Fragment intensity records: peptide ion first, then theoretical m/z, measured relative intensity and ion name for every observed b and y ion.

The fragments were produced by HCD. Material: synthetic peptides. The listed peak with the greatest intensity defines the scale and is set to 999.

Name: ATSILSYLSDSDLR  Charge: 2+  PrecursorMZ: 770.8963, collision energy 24
173.092 54 b2+
175.119 34 y1+
260.124 79 b3+
288.203 139 y2+
373.208 268 b4+
403.230 28 y3+
484.738 7 y8++
486.292 144 b5+
490.262 93 y4+
573.324 55 b6+
584.796 31 y10++
605.289 221 y5+
641.338 22 y11++
684.854 25 y12++
692.321 596 y6+
735.378 9 y13++
736.388 47 b7+
805.405 555 y7+
849.472 32 b8+
936.504 13 b9+
968.468 429 y8+
1051.531 8 b10+
1055.500 999 y9+
1138.563 4 b11+
1168.584 527 y10+
1253.590 7 b12+
1281.668 36 y11+
1368.701 55 y12+

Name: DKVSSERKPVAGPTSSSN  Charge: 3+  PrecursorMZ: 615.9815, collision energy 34
133.061 999 y1+
220.093 472 y2+
244.129 261 b2+
307.125 72 y3+
343.198 224 b3+
394.157 33 y4+
401.706 4 b7++
430.230 33 b4+
465.754 18 b8++
495.205 5 y5+
514.280 39 b9++
517.262 13 b5+
563.814 48 b10++
599.333 49 b11++
600.820 8 y12++
627.844 86 b12++
646.304 16 b6+
676.370 36 b13++
708.857 26 y14++
720.316 18 y8+
726.894 173 b14++
752.374 136 y15++
770.410 192 b15++
801.908 146 y16++
802.405 146 b7+
813.926 227 b16++
857.442 190 b17++
916.437 8 y10+
930.500 22 b8+
1126.621 18 b10+
1197.659 45 b11+
1254.680 12 b12+

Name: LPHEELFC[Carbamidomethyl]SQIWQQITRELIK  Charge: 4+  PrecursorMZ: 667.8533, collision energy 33
147.113 187 y1+
211.144 21 b2+
260.197 158 y2+
303.648 20 b5++
348.203 27 b3+
360.190 29 b6++
373.281 54 y3+
433.724 75 b7++
436.782 17 y7++
438.922 26 y10+++
476.617 21 y11+++
477.246 29 b4+
500.811 61 y8++
502.324 26 y4+
513.739 74 b8++
557.255 21 b9++
564.840 185 y9++
601.658 37 y14+++
606.288 320 b5+
621.285 42 b10++
650.680 17 y15+++
657.880 999 y10++
714.422 669 y11++
719.372 496 b6+
759.472 79 y6+
778.451 276 y12++
820.090 30 y19+++
821.967 657 y13++
866.441 360 b7+
872.556 78 y7+
901.983 353 y14++
975.517 60 y15++
1000.615 115 y8+
1026.471 69 b8+
1113.503 33 b9+
1241.562 62 b10+
1314.753 58 y10+

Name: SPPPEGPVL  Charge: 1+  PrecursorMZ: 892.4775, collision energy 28
185.092 65 b2+
282.145 68 b3+
328.223 15 y3+
379.198 7 b4+
385.245 14 y4+
508.240 66 b5+
565.262 78 b6+
611.340 79 y6+
708.393 999 y7+
761.383 76 b8+
805.445 152 y8+

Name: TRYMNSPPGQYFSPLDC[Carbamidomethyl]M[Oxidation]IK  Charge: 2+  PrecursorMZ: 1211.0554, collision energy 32
147.113 222 y1+
260.197 314 y2+
552.260 330 b4+
567.263 707 y4+
666.303 604 b5+
682.290 307 y5+
753.335 999 b6+
892.427 542 y7+
1004.462 234 b9+
1132.520 530 b10+
1160.532 223 y19++
1295.584 354 b11+
1442.652 546 b12+
1529.684 779 b13+
1739.821 266 b15+

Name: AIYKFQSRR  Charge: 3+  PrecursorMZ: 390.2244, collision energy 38
175.119 705 y1+
185.128 73 b2+
273.659 29 y4++
347.193 295 y5++
348.192 21 b3+
411.241 605 y6++
418.252 67 y3+
492.772 999 y7++
546.311 93 y4+
549.314 63 y8++
693.379 202 y5+
821.474 44 y6+

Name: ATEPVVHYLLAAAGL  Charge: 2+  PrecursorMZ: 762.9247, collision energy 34
132.102 608 y1+
173.092 192 b2+
189.123 999 y2+
260.160 287 y3+
302.135 57 b3+
331.198 89 y4+
402.235 30 y5+
498.256 50 b5+
505.769 84 b9++
562.311 152 b10++
597.324 117 b6+
597.830 88 b11++
734.383 254 b7+
897.446 356 b8+
1010.531 599 b9+
1123.615 430 b10+
1194.652 399 b11+
1265.689 186 b12+
1336.726 54 b13+